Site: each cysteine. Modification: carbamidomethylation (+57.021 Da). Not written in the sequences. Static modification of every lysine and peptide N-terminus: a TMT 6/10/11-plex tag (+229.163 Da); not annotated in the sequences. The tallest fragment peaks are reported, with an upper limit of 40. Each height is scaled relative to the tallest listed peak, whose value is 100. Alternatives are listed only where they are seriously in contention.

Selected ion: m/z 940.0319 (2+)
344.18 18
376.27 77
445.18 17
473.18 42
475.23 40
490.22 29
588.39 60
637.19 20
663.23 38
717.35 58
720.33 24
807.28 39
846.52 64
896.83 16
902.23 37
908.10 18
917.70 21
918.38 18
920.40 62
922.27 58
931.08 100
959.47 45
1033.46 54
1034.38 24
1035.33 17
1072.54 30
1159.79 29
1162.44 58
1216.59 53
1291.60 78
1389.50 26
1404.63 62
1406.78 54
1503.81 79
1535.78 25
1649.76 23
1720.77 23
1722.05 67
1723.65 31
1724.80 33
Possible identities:
1. NEW[Trp->Kynurenin]GSLLEELVK (very likely, 90%)
Modified residues: oxidation to kynurenine on W3 | Chemical formula: C79[13C]8H141N17[15N]2O26 | Monoisotopic mass: 1878.0504 Da | Bonds covered: 11 of 11 | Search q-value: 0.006 | From protein: ATP-dependent 6-phosphofructokinase, liver type (Pfkl, P12382) | Protein's organism: Mus musculus | Measured neutral mass: 1878.049 Da
Identified fragments:
- b_1, 344.18
- y_1, 376.27
- a_2, 445.18
- b_2, 473.18
- y_2, 475.23
- y_3, 588.39
- b_3, 663.23
- y_4, 717.35
- b_4, 720.33
- b_5, 807.28
- y_5, 846.52
- b_6, 920.40
- p-H2O++, 931.08
- y_6, 959.47
- b_7, 1033.46
- b_7 isotope, 1034.38
- y_7, 1072.54
- y_8, 1159.79
- b_8, 1162.44
- y_9, 1216.59
- b_9, 1291.60
- b_10, 1404.63
- y_10, 1406.78
- b_11, 1503.81
- y_11, 1535.78

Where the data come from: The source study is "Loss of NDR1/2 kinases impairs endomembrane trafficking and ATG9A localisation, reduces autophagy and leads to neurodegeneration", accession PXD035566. The origin of the sample is Mus musculus. Sample conditions: strain: C57BL/6J background; material: hippocampus; time: postnatal day 20; extract: total proteome (phospho-enrichment flow-through), high-pH reversed-phase fraction; tmt mix: 5 control and 5 Ndr1/2 double knockout hippocampi; fraction: high-pH fraction 4. Protein cleavage by trypsin. The measurements used Orbitrap Eclipse as the mass spectrometer and CID for fragmentation. Low-resolution MS/MS; allow 0.5 m/z on fragment masses.